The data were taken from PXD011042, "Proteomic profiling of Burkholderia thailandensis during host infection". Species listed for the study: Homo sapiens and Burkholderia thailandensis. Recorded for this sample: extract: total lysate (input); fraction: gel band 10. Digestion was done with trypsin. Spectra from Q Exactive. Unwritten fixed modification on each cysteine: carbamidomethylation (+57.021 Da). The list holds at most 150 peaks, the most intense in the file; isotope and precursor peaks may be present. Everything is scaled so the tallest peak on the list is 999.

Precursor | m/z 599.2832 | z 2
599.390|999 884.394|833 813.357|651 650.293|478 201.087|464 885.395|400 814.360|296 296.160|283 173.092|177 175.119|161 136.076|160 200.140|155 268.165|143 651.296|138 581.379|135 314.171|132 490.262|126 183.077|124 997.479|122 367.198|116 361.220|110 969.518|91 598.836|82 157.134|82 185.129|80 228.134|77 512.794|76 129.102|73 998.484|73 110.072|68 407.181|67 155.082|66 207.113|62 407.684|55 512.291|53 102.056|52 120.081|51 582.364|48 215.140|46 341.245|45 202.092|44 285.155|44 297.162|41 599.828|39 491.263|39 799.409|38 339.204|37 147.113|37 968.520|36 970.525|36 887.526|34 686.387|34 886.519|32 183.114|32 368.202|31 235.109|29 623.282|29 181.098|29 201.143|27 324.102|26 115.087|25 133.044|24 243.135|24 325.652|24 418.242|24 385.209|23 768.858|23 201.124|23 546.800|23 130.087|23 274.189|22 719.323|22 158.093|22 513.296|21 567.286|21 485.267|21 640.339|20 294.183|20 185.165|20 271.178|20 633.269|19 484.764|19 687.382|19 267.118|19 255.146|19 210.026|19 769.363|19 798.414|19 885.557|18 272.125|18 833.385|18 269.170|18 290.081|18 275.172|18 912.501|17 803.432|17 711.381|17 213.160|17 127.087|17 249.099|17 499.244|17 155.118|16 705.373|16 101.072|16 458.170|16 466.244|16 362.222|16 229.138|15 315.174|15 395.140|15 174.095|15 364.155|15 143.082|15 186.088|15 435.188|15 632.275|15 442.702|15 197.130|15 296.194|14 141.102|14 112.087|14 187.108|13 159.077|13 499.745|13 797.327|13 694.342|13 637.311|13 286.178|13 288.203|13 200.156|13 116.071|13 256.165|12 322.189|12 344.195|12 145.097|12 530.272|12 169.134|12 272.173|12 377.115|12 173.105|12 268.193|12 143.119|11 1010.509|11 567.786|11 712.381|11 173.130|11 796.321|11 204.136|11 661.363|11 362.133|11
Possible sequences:
- EAIAYCESVR - 99%
Chemical formula: C50H80N14O18S
Theoretical neutral mass: 1196.5496 Da
Bonds covered: 8 of 9
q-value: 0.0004
Source protein: Bacterioferritin (bfr, A0AAW9CXP3)
Fragment ions:
ion	m/z
y_1	175.119
y_2	274.189
y_3	361.220
y_4	490.262
y_5	650.293
y_5++	325.652
y_6	813.357
y_6++	407.181
y_7	884.394
y_7++	442.702
y_8	997.479
y_8++	499.244
b_2	201.087
b_3	314.171
b_4	385.209
y_1-NH3	158.093
y_3-NH3	344.195
y_5-NH3	633.269
b_2-H2O	183.077
b_3-H2O	296.160
b_4-H2O	367.198
a_1	102.056
a_2	173.092
a_3	286.178
int. AI-CO	157.134
int. AI	185.129
int. SV	187.108
int. AY-CO	207.113
int. AY	235.109
int. AIA	256.165
int. CE	290.081
int. YC	324.102
int. CES	377.115
int. AYC	395.140
immonium R-NH3	112.087
immonium C(cam)	133.044
immonium Y	136.076
a_2 isotope	174.095
b_2 isotope	202.092
b_3-H2O isotope	297.162
b_3 isotope	315.174
y_3 isotope	362.222
b_4-H2O isotope	368.202
y_6++ isotope	407.684
y_4 isotope	491.263
y_8++ isotope	499.745
y_5 isotope	651.296
y_6 isotope	814.360
y_7 isotope	885.395
y_8 isotope	998.484